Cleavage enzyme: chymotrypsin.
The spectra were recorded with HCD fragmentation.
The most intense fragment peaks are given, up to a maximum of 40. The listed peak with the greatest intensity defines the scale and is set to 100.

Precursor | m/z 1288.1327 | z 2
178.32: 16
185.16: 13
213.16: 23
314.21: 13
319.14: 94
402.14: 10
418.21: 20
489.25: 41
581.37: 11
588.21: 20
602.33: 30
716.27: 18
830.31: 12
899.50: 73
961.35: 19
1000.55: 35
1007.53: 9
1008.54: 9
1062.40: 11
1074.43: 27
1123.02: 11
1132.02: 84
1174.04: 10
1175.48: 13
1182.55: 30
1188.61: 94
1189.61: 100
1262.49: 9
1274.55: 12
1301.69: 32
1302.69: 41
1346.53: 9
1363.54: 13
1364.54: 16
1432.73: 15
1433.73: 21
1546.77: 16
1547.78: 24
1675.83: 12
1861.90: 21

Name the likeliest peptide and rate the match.
IVTPSGC(cam)GEQNMIGMTPTVIAVHY - fairly high

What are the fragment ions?
319.14 = y2 +HY, 418.21 = y3 +V, 489.25 = y4 +A, 602.33 = y5 +I, 899.50 = y8 +PTV, 1000.55 = y9 +T, 1188.61 = y11 +GM, 1301.69 = y12 +I, 1432.73 = y13 +M, 1546.77 = y14 +N, 213.16 = b2 +IV, 314.21 = b3 +T, 1274.55 = b12, 1123.02 = y21-17^2, 185.16 = a2, 402.14 = PSGC(cam) internal, 581.37 = PTVIAV internal, 588.21 = PSGC(cam)GE internal, 1189.61 = y11 iso1, 1302.69 = y12 iso1, 1433.73 = y13 iso1, 1547.78 = y14 iso1

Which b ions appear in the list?
b2, b3 and b12.

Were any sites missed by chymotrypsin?
The peptide contains none.

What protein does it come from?
Complement C3 (C3, P01024), residues 1004 to 1027.

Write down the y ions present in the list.
y2, y3, y4, y5, y8, y9, y11, y12, y13 and y14.